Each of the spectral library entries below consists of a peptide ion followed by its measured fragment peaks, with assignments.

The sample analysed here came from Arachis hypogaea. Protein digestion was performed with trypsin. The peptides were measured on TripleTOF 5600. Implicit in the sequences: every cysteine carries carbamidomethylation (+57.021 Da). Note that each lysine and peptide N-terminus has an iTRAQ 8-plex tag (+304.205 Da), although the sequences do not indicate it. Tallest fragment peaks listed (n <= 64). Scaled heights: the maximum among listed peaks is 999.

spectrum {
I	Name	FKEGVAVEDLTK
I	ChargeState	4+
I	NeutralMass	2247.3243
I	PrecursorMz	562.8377
(1584.8802 90)
(1240.7822 222)
(1240.7285 355) = b6
(1212.7622 90)
(1169.7203 518) = b5
(1070.6372 540) = b4
(1022.5794 76)
(884.6091 72)
(884.5802 130) = b2
(852.4548 86)
(837.5229 122)
(792.9690 72)
(792.4445 253) = b9++
(766.4415 83)
(670.4191 81) = b7++
(599.3821 74)
(598.3984 72)
(590.3588 76)
(571.3628 177)
(552.3690 504) = y2
(552.3411 124)
(535.3228 76)
(507.3101 170) = b3++
(461.2624 69)
(452.3091 76)
(452.2953 130)
(452.2792 145) = b1
(451.3448 96)
(451.3157 873) = y1
(424.2835 76) = a1
(418.2955 90)
(392.2380 104)
(375.2299 82)
(374.2320 101)
(334.1850 78)
(323.2272 90)
(305.2119 365) = tag ion
(305.2066 166)
(304.2094 78)
(223.2016 76)
(221.1934 221)
(219.1909 550)
(215.1178 130)
(205.1872 72)
(203.1822 300)
(201.1825 999)
(201.1224 204)
(175.1172 115)
(171.1117 90)
(163.1083 108)
(161.1070 76)
(159.0963 166)
(157.0951 76)
(147.1087 221)
(145.1055 191)
(145.0958 130)
(143.1194 123)
(143.1109 80)
(143.0991 199)
(141.0969 257)
(138.0351 83)
(136.0737 412)
(129.1014 108)
(110.0699 174)
}
How sure: high, 99%

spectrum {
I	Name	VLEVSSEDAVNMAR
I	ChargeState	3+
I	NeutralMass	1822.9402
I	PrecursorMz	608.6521
(1079.4658 99) = y10
(905.4435 169)
(901.5368 69) = b6-H2O
(832.5054 124) = b5
(814.4923 99) = b5-H2O
(777.3654 157)
(776.3983 150)
(776.3747 85) = y7
(776.3533 75)
(745.5062 66)
(745.4712 120) = b4
(661.3787 115)
(661.3499 395) = y6
(661.3239 70)
(646.4184 693) = b3
(646.3923 512)
(618.4211 91) = a3
(618.3990 86)
(605.3248 129)
(590.3248 115)
(590.3041 125) = y5
(548.2903 80)
(538.3450 110)
(517.3645 425) = b2
(491.2554 135)
(491.2406 174) = y4
(489.3683 74) = a2
(486.2660 66)
(474.2043 109) = y4-NH3
(451.3212 250)
(451.2990 95)
(434.2442 74)
(420.2442 89)
(420.2216 65)
(419.2544 66)
(418.3088 65)
(418.2893 80)
(406.2637 95)
(405.2664 85)
(404.2800 999) = b1
(404.1758 71)
(403.2804 65)
(377.1987 100) = y3
(376.2922 76) = a1
(376.2774 86)
(376.2459 67)
(332.1104 139) = int(SED)
(323.2178 152)
(305.2129 209) = tag ion
(305.2001 90)
(304.2235 125)
(219.1947 195)
(203.1806 171)
(201.1822 536)
(189.0852 120)
(175.1187 370) = y1
(163.1090 146)
(147.1075 176)
(145.0995 371)
(143.0964 160)
(141.0924 140)
(138.0339 110)
(136.0741 434)
(110.0688 221)
}
How sure: high, 99%

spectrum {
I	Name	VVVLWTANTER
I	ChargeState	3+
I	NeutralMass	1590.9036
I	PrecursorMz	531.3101
(990.5107 85) = y8
(878.4438 59)
(877.4551 133)
(877.4108 152) = y7
(816.3817 41)
(715.5010 137) = b4
(691.3445 294) = y6
(691.3190 230)
(674.3287 41)
(647.3104 52)
(602.4364 164)
(602.4146 420) = b3
(602.3922 136)
(590.3113 78)
(590.2913 193) = y5
(574.4351 44)
(519.2521 139) = y4
(503.3703 185)
(503.3453 740) = b2
(503.3176 69)
(502.2219 77) = y4-NH3
(489.3464 67)
(489.3202 56)
(487.3247 52)
(475.3438 56) = a2
(451.3225 107)
(451.3020 93)
(418.2957 68)
(405.3015 53)
(404.2757 999) = b1
(403.2825 82)
(388.1775 55) = y3-NH3
(376.2883 141) = a1
(330.1721 40)
(315.1642 78)
(305.2093 257) = tag ion
(305.2052 104)
(304.2269 78)
(304.1562 48) = y2
(288.1399 60)
(287.1293 85) = y2-NH3
(255.0838 44)
(253.0994 55)
(242.1239 44)
(221.1934 45)
(219.1983 67)
(219.1835 59)
(205.1845 44)
(203.1846 70)
(201.1794 175)
(187.0823 59)
(183.1481 44)
(175.1159 224) = y1
(170.0583 63)
(160.0833 44)
(159.0885 597) = immonium W
(147.1061 52)
(145.0983 108)
(143.1001 70)
(141.0931 104)
(136.0708 56)
(132.0752 85)
(130.0622 335)
(110.0693 53)
}
How sure: high, 99%